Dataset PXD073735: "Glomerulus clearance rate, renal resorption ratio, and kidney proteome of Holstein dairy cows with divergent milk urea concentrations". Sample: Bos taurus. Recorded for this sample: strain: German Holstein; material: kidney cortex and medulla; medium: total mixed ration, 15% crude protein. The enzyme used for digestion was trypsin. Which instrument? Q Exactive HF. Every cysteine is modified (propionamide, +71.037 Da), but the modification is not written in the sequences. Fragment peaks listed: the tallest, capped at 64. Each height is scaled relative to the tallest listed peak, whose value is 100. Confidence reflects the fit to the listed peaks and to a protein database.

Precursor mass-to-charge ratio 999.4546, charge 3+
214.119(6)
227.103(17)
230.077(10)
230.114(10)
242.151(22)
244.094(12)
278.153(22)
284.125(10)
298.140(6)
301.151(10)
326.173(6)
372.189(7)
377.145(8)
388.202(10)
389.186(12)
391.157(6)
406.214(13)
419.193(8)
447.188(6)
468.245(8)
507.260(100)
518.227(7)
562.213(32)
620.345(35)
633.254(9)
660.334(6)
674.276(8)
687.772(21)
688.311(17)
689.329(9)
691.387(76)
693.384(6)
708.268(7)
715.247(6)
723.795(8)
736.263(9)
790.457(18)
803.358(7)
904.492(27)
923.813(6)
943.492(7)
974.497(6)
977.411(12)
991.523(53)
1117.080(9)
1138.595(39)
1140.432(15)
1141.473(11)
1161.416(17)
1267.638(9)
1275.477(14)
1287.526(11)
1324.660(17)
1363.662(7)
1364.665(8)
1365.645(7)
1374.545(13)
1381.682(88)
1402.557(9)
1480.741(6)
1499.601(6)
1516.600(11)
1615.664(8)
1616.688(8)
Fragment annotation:
  278.153 y2
  406.214 y3
  507.260 y4
  620.345 y5
  691.387 y6
  790.457 y7
  904.492 y8
  991.523 y9
  1138.595 y10
  1267.638 y11
  1324.660 y12
  1381.682 y13
  1480.741 y14
  242.151 b3
  468.245 b5
  803.358 b8
  977.411 b9
  1287.526 b11
  1402.557 b12
  1516.600 b13
  1615.664 b14
  388.202 y3-18
  389.186 y3-17
  974.497 y9-17
  1363.662 y13-18
  1364.665 y13-17
  1499.601 b13-17
  214.119 int(NV)
  227.103 int(PE)
  230.077 int(DN)
  230.114 int(TQ)
  244.094 int(GGE)
  284.125 int(PEG)
  298.140 int(APE)
  301.151 int(SNV)
  372.189 int(SNVA)
  377.145 int(FDN)
  447.188 int(PEGY)
  562.213 int(PEGYD)
  736.263 int(PEGYDC)
Candidate sequences:
#1 VAAPEGYDCYFDNVGGEFSNVAITQMK, probability 99%
Modified residues: only the fixed ones
Intensity explained: 77%
Organism: Bos taurus
Observed mass: 2995.342 Da